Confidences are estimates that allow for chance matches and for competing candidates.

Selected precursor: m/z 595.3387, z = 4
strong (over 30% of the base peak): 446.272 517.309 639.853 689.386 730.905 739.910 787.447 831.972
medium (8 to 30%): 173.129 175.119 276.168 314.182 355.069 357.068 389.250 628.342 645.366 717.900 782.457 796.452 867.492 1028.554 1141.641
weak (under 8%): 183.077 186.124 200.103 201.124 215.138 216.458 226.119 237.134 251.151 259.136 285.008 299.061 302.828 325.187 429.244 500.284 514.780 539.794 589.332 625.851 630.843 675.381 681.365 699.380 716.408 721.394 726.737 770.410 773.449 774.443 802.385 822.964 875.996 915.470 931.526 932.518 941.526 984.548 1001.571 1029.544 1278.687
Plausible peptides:
* SLMNRAELLLHVTIAAQAGLTR, probability 99%
Modifications: none
Elemental formula: C103H180N32O30S
Calculated monoisotopic mass: 2377.3264 Da
Precursor mass error: -0.3 ppm
Explained intensity: 86%
Cleavages seen: 16 of 21
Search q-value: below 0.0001
Protein's organism: Mus musculus
Precursor neutral mass: 2377.326 Da
Stretches of unproven order: S1-L2, M3-E7
Peaks accounted for: 173.129 a2; 175.119 y1; 186.124 y3-H2O++; 200.103 internal-AQ; 201.124 b2; 215.138 internal-TI; 237.134 internal-HV; 251.151 internal-LH; 276.168 y2; 314.182 y6-H2O++; 389.250 y3; 429.244 y4-NH3; 446.272 y4; 500.284 y5-NH3; 514.780 b9++; 517.309 y5; 628.342 y6-NH3; 630.843 b11-H2O++; 639.853 b11++; 645.366 y6; 689.386 b12++; 699.380 y7-NH3; 716.408 y7; 726.737 y20+++; 730.905 b13-H2O++; 739.910 b13++; 770.410 y8-NH3; 787.447 y8; 796.452 b14++; 802.385 b7; 822.964 b15-H2O++; 831.972 b15++; 867.492 b16++; 915.470 b8; 931.526 b17++; 984.548 y10-NH3; 1001.571 y10; 1028.554 b9; 1141.641 b10; 1278.687 b11

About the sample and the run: The sample was prepared from Mus musculus. Protein digestion was performed with trypsin. Mass spectrometer: Q Exactive HF-X. Fragmentation method: HCD.